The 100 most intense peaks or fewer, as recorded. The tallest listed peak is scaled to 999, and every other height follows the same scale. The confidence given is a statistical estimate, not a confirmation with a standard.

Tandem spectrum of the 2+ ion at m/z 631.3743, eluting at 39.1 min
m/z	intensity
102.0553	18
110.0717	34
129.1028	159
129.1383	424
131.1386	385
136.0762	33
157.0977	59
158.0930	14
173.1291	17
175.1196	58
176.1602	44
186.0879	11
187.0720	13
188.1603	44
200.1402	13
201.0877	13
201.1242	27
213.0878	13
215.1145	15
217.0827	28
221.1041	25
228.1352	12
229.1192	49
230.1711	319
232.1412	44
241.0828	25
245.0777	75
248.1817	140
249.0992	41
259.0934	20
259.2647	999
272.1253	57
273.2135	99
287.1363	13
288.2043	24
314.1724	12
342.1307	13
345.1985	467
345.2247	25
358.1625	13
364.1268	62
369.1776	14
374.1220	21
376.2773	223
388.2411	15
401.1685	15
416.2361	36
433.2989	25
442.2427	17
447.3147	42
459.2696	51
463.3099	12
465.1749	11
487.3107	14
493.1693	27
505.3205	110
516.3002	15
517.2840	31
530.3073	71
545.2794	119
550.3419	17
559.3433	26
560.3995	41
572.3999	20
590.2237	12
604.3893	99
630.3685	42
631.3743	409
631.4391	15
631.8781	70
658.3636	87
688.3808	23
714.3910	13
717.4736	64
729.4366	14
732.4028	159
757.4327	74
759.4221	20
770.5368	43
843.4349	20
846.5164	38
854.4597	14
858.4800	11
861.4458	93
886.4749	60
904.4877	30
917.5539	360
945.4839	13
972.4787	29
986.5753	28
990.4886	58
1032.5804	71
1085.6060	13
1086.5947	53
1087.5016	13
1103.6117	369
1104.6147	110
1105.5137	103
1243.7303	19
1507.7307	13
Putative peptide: [TMT6plex]-N[Deamidated]AEIVEK[TMT6plex], very strong
Chemical formula: C50[13C]8H98N10[15N]2O18
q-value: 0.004
Protein: Isoleucine--tRNA ligase (ileS, Q45477)
Protein's organism: Bacillus subtilis
Neutral mass: 1260.734 Da
Labelled peaks: b(1) at 345.1985 | reporter at 129.1383 | precursor^2+ at 631.3743 | reporter at 131.1386 | y(6) at 917.5539 | cleaved tag at 230.1711 | y(1) at 376.2773 | b(3) at 545.2794 | y(2) at 505.3205 | y(3) at 604.3893 | b(4) at 658.3636 | b(5) at 757.4327 | precursor^2+ M+1 at 631.8781 | y(4) at 717.4736 | b(6) at 886.4749 | a(4) at 630.3685 | y(5) at 846.5164 | b(2) at 416.2361 | a(3) at 517.2840 | Imm-E at 102.0553 | a(2) at 388.2411 | a(5) at 729.4366 | y(2)-18 at 487.3107 | int(AEI) at 314.1724 | a(6) at 858.4800

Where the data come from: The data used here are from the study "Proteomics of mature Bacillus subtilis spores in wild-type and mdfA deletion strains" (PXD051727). Sampled organism(s): Bacillus subtilis PY79. Conditions of this sample: strain: PY79; material: mature spores; extract: high pH reversed-phase peptide fraction; fraction: 1. The peptides result from digestion with trypsin. Spectrometer: Orbitrap Fusion.